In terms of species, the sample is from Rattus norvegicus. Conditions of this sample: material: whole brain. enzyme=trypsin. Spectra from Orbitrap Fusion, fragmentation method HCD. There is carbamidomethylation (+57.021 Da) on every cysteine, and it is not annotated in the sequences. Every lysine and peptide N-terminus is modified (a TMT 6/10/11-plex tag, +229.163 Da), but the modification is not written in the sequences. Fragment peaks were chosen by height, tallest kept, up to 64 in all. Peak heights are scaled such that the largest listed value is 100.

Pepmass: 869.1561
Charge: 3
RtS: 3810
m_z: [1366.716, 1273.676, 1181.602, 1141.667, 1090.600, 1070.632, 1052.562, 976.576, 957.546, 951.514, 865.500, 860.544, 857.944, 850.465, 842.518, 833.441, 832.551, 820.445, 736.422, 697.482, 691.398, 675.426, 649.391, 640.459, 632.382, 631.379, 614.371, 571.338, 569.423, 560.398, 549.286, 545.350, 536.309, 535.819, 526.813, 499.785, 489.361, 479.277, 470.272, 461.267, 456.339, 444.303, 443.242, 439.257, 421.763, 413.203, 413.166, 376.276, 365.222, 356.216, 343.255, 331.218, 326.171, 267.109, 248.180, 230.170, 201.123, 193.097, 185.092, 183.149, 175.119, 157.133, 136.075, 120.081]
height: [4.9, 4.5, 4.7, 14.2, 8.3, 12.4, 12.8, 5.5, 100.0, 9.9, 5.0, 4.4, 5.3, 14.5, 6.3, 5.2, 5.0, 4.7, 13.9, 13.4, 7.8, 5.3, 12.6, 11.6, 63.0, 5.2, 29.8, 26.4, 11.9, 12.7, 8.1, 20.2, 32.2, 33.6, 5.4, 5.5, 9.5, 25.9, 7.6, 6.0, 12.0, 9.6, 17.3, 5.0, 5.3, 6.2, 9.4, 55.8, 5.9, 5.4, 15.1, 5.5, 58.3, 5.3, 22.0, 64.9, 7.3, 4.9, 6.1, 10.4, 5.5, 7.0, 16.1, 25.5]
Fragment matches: 376.276 y1+ +K | 536.309 y2+ +C | 649.391 y3+ +L | 736.422 y4+ +S | 850.465 y5+ +N | 951.514 y6+ +T | 1052.562 y7+ +T | 1181.602 y8+ +E | 331.218 b1+ +T | 444.303 b2+ +L | 545.350 b3+ +T | 632.382 b4+ +S | 842.518 b6+ +PL | 957.546 b7+ +D | 1070.632 b8+ +L | 1141.667 b9+ +A | 631.379 y3-H2O+ | 833.441 y5-NH3+ | 614.371 b4-H2O+ | 185.092 internal SP | 201.123 internal SL | 326.171 internal PLD | 413.203 internal SPLD | 439.257 internal PLDL | 230.170 intact tag
Best match: TLTSPLDLAVALETTNSLCK
Probability correct: 99%
Formula: C108[13C]8H199N25[15N]2O37S
Theoretical neutral mass: 2604.4450 Da
Share of listed intensity explained: 59%
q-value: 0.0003
Source protein: Splicing factor, arginine/serine-rich 14 (Predicted) (Sugp2, A6KA71)
Position in protein: 448-467
Protein's organism: Rattus norvegicus